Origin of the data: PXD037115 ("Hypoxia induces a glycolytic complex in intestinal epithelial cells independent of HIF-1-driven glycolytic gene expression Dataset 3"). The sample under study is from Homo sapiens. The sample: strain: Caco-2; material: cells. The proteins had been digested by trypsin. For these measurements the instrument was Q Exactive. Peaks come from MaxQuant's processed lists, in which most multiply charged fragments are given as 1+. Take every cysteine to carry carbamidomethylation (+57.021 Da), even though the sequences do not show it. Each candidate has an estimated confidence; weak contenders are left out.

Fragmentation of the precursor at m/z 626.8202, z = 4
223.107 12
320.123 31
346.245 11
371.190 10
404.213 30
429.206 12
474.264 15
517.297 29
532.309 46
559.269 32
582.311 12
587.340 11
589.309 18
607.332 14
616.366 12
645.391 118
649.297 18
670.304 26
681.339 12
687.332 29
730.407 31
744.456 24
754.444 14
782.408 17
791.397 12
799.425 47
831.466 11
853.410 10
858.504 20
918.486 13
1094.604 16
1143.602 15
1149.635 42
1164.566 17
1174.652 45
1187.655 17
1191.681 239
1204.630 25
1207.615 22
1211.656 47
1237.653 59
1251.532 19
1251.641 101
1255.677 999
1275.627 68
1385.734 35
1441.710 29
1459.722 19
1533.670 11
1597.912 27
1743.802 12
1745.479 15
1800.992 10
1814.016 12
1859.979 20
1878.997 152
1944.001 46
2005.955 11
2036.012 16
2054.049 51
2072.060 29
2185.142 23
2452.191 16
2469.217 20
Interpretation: NGFIQSLK(fo)DDPSQSTNVLGEAKK, probability 0.10; else (fo)-NGFIQSLKDDPSQSTNVLGEAKK, probability 0.10; else NGFIQSLKDDPS(fo)QSTNVLGEAKK, probability 0.05; else NGFIQS(fo)LKDDPSQSTNVLGEAKK, probability 0.05; else another sequence or form, probability 0.70
Measured neutral mass: 2503.252 Da
Matched peaks (first sequence): 346.245 = y3; 532.309 = y5; 645.391 = y6; 744.456 = y7; 858.504 = y8; 1174.652 = y11; 1743.802 = b16-NH3